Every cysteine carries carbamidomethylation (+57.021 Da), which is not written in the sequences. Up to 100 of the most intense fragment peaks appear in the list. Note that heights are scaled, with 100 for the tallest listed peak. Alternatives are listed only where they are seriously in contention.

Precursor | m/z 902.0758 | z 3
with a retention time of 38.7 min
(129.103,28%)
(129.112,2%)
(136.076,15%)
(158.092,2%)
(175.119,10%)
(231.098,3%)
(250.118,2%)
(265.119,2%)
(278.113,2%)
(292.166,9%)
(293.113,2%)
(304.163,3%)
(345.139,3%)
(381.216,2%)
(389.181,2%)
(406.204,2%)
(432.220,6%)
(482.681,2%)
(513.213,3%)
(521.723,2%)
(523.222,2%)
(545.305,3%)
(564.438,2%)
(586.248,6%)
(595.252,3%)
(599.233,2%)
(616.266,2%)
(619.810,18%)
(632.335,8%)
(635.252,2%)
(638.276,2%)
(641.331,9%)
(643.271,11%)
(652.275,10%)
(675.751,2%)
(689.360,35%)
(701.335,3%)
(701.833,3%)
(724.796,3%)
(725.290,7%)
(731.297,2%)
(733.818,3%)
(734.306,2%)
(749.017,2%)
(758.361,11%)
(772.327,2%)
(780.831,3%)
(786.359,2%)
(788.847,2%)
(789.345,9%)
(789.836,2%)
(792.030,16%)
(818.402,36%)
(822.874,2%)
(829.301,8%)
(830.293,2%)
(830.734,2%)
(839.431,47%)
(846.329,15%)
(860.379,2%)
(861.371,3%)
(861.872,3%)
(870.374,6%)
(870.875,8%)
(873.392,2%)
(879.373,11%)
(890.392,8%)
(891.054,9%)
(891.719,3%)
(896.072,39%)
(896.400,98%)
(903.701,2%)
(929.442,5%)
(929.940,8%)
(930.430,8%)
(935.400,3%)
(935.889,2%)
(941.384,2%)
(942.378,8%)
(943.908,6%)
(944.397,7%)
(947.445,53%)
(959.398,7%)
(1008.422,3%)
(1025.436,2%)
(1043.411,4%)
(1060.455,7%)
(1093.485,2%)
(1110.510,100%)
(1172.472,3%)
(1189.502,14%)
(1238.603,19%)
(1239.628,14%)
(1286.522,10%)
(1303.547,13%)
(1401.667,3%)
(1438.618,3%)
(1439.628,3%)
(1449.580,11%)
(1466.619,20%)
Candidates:
  QSDERDDITENYKYEEGSLQER	99%
PTMs: none | Elemental formula: C111H170N32O47 | Calculated monoisotopic mass: 2703.1896 Da | Cleavages seen: 18 of 21 | Species: Homo sapiens | Order taken from the database: Q1-D3, E4-R5
Explained peaks: 175.119 = y(1) +R, 304.163 = y(2) +E, 432.220 = y(3) +Q, 545.305 = y(4) +L, 632.335 = y(5) +S, 689.360 = y(6) +G, 818.402 = y(7) +E, 947.445 = y(8) +E, 1110.510 = y(9) +Y, 1238.603 = y(10) +K, 619.810 = y(10)++, 1401.667 = y(11) +Y, 701.335 = y(11)++, 758.361 = y(12)++ +N, 822.874 = y(13)++ +E, 873.392 = y(14)++ +T, 929.940 = y(15)++ +I, 792.030 = y(19)+++, 616.266 = b(5), 731.297 = b(6) +D, 846.329 = b(7) +D, 959.398 = b(8) +I, 1060.455 = b(9) +T, 1189.502 = b(10) +E, 595.252 = b(10)++, 1303.547 = b(11) +N, 652.275 = b(11)++, 1466.619 = b(12) +Y, 733.818 = b(12)++, 879.373 = b(14)++ +KY, 943.908 = b(15)++ +E, 1008.422 = b(16)++ +E, 158.092 = y(1)-NH3, 929.442 = y(8)-H2O, 930.430 = y(8)-NH3, 1093.485 = y(9)-NH3, 599.233 = b(5)-NH3, 829.301 = b(7)-NH3, 941.384 = b(8)-H2O, 942.378 = b(8)-NH3, 1043.411 = b(9)-NH3, 521.723 = b(9)-H2O++, 1172.472 = b(10)-NH3, 586.248 = b(10)-H2O++, 1286.522 = b(11)-NH3, 643.271 = b(11)-H2O++, 1449.580 = b(12)-NH3, 724.796 = b(12)-H2O++, 725.290 = b(12)-NH3++, 788.847 = b(13)-H2O++, 789.345 = b(13)-NH3++, 870.374 = b(14)-H2O++, 870.875 = b(14)-NH3++, 935.400 = b(15)-NH3++, 1438.618 = a(12), 896.072 = parent-H2O+++, 896.400 = parent-NH3+++, 231.098 = int. TE, 250.118 = int. NY-CO, 265.119 = int. YE-CO, 278.113 = int. NY, 292.166 = int. YK, 293.113 = int. YE, 345.139 = int. TEN, 129.112 = immonium R, 136.076 = immonium Y, 701.833 = y(11)++ 13C, 1439.628 = a(12) 13C

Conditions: organism=Homo sapiens. Fragmentation was carried out by HCD.